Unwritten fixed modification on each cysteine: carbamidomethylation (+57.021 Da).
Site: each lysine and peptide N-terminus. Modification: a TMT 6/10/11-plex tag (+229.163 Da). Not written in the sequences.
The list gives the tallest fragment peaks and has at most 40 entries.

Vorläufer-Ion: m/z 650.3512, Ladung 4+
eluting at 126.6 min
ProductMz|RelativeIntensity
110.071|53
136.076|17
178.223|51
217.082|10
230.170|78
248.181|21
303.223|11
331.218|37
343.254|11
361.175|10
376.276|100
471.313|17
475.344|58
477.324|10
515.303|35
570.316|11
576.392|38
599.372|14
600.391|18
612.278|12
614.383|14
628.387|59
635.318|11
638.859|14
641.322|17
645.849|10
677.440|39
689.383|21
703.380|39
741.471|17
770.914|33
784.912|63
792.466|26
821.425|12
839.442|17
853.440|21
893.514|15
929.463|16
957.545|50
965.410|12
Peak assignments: y1 at 376.276, y2 at 475.344, y3 at 576.392, y4 at 677.440, y5 at 792.466, y6 at 893.514, y11++ at 821.425, y13++ at 929.463, b1 at 331.218, b3 at 515.303, b4 at 628.387, b5 at 741.471, b7 at 957.545, b9++ at 638.859, b10++ at 703.380, b11++ at 784.912, b12++ at 853.440, b14+++ at 641.322, a1 at 303.223, a4 at 600.391, parent-H2O++++ at 645.849, int. TD at 217.082, int. YREY at 612.278, imm(H) at 110.071, imm(Y) at 136.076, tag ion at 230.170
Ranked matches:
1. TPSLITDYREYHTDTTVK	very strong, 99%
Calculated monoisotopic mass: 2597.3743 Da; Error: +0.5 ppm; Backbone bonds with an ion: 14 of 17; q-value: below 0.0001; Residues whose order the peaks leave open: P2-S3, T6-D7, Y8-R9

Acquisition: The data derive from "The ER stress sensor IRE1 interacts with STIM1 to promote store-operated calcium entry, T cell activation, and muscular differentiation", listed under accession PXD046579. Species: Mus musculus. Lysis, trypsin digestion, TMT labelling, pooling, Fe-NTA phosphopeptide enrichment; nanoLC C18 180 min gradient on Orbitrap Fusion Lumos, DDA with HCD MS2 in Orbitrap. Protease used: trypsin. How were the spectra acquired? On Orbitrap Fusion Lumos, using HCD.